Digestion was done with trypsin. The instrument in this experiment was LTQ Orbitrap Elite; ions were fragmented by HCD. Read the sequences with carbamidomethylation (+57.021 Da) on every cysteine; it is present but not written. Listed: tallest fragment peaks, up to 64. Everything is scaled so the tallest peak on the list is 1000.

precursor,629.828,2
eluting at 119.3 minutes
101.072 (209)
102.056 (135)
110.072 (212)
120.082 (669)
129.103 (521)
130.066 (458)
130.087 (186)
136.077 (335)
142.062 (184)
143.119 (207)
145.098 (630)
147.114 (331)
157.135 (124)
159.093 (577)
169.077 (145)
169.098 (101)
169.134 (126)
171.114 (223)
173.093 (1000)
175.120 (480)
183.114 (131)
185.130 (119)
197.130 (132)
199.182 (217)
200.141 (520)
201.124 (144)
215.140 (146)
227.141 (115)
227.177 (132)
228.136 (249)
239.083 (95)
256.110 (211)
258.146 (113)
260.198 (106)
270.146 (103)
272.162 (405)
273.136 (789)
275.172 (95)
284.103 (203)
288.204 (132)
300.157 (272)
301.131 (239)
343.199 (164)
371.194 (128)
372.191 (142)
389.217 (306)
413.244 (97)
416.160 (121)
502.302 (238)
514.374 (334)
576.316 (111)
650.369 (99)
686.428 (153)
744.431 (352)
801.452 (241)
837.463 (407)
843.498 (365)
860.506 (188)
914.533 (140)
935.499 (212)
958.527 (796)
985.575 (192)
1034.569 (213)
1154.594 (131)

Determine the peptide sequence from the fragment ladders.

From precursor m/z 629.828 and charge 2+, the neutral mass comes to 1257.641 Da.

For the y series, read from the C-terminus and start from water plus a proton (19.018):
y1 175.120: +156.102 = R
y2 288.204: +113.084 = L/I
y4 514.374: +226.170 = possibly L/I + L/I
y6 744.431: +230.057 = possibly D + D
y7 843.498: +99.067 = V
y8 958.527: +115.029 = D
MH+ exceeds the last y ion by 300.12, corresponding to a gap that may be H + Y, or N + W (this step gives no order)

b ions in order from the N-terminus, measured from a proton (1.007):
b2 301.131: +300.124 = a gap that may be H + Y, or N + W (this step gives no order)
b3 416.160: +115.029 = D

So far the sequence reads [300.124]DV[230.057][226.170]LR, with masses in place of the unread parts. Read L as L or I.

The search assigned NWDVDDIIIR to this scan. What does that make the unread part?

NW weighs 300.122, for the gap of 300.124.
DD weighs 230.054, for the gap of 230.057.
II weighs 226.168, for the gap of 226.170.
Calculated mass 1257.635 Da; observed 1257.641 Da.

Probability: 99%
Peak labels:
y1: 175.120
y2: 288.204
y4: 514.374
y6: 744.431
y7: 843.498
y8: 958.527
b2: 301.131
b3: 416.160
y7-H2O(2+): 413.244
b2-NH3: 284.103
a2: 273.136
imm W: 159.093
Further peaks fit a co-eluting peptide: TAVALDAILNQK (2+), giving y1 147.114, b2 173.093, b3 272.162, y2 275.172, b4 343.199, y3 389.217, y4 502.302, y6 686.428, y7 801.452, y8 914.533, y9 985.575